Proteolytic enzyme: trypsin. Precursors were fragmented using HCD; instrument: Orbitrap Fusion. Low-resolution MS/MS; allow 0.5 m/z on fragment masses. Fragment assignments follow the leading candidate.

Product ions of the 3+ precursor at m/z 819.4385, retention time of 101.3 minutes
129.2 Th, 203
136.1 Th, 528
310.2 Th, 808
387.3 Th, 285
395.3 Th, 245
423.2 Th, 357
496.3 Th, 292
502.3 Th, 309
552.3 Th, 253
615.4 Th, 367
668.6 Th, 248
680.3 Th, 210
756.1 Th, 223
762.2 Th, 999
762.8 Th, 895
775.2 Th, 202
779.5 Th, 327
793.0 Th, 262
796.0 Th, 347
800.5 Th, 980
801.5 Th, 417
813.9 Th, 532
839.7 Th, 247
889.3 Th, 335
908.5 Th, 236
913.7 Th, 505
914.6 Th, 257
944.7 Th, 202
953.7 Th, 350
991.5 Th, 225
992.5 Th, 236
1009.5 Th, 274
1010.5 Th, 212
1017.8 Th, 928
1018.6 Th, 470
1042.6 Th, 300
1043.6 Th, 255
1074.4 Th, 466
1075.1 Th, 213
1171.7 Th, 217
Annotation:
imm Y: 136.1
b3: 310.2
y3: 387.3
a4: 395.3
b4: 423.2
b9-H2O²⁺: 496.3
y4: 502.3
b5: 552.3
y5: 615.4
b6: 680.3
y19³⁺: 762.2
y13²⁺: 775.2
b7: 779.5
y20³⁺: 796.0
y7: 800.5
y7 M+1: 801.5
prec-H2O³⁺: 813.9
y14²⁺: 839.7
y15²⁺: 889.3
b8: 908.5
y8: 913.7
y8 M+1: 914.6
b9-H2O: 991.5
b9-NH3: 992.5
b9: 1009.5
b9 M+1: 1010.5
y17²⁺: 1017.8
y9: 1042.6
y18²⁺: 1074.4
y10: 1171.7
Peptide: ATHIEQVETLYEELGKIDIVR (prob. 99%)
Elemental formula: C109H178N28O36
Precursor error: -0.9 ppm
Share of listed intensity explained: 78%
Neutral mass: 2455.294 Da